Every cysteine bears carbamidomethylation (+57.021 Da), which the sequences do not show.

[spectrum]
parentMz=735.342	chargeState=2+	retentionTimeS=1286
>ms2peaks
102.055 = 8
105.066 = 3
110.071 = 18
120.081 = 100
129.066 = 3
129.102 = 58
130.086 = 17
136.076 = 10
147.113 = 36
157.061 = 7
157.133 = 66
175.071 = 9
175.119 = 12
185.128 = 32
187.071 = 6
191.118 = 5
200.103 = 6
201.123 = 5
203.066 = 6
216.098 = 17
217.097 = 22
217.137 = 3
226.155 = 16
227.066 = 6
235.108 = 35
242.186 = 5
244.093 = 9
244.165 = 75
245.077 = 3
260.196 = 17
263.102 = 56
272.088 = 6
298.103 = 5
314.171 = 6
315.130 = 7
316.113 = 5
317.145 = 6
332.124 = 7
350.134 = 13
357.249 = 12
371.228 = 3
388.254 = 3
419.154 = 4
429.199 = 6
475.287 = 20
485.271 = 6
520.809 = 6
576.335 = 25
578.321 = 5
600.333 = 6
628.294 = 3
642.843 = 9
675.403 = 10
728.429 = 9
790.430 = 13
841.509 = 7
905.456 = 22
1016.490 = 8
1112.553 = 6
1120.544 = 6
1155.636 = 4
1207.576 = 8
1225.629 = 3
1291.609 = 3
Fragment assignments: 147.11 (y1 +K), 260.20 (y2 +I), 388.25 (y3 +Q), 475.29 (y4 +S), 576.34 (y5 +T), 675.40 (y6 +V), 790.43 (y7 +D), 905.46 (y8 +D), 1120.54 (y10 +SQ), 1207.58 (y11 +S), 263.10 (b2 +FD), 350.13 (b3 +S), 129.10 (y1-H2O), 130.09 (y1-NH3), 242.19 (y2-H2O), 371.23 (y3-NH3), 1016.49 (y9-NH3), 332.12 (b3-H2O), 419.15 (b4-H2O), 235.11 (a2), 157.06 (SS-H2O internal), 175.07 (SS internal), 201.12 (VT internal), 203.07 (DS internal), 216.10 (SQ internal), 244.09 (QD internal), 317.15 (TSQ internal), 120.08 (immonium F)
ID: FDSSQDDVTSQIK
Estimated confidence: 99%
Mods: none | Theoretical neutral mass: 1468.6682 Da | Bond coverage: 10 of 12 | Source protein: Exported protein (VSAL_I0883, B6EHY9) | Location: 483-495 | Taxon: Aliivibrio salmonicida | Residues the ladder does not order: F1-D2, S4-Q5
Likely interfering peptide: AIEDAQLKQDLPK (2+), giving 185.13 (b2), 244.17 (y2), 314.17 (b3), 357.25 (y3), 429.20 (b4), 600.33 (y5), 628.29 (b6), 728.43 (y6), 841.51 (y7), 1112.55 (b10), 1155.64 (y10)

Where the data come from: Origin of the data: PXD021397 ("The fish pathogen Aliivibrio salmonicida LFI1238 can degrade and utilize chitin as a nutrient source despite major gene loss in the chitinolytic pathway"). The material is from Aliivibrio salmonicida LFI1238. Sample conditions: strain: LFI1238; medium: minimal medium with 1% beta-chitin as sole carbon source; time: mid-exponential phase. Proteins were digested with trypsin. Setup: Q Exactive, HCD.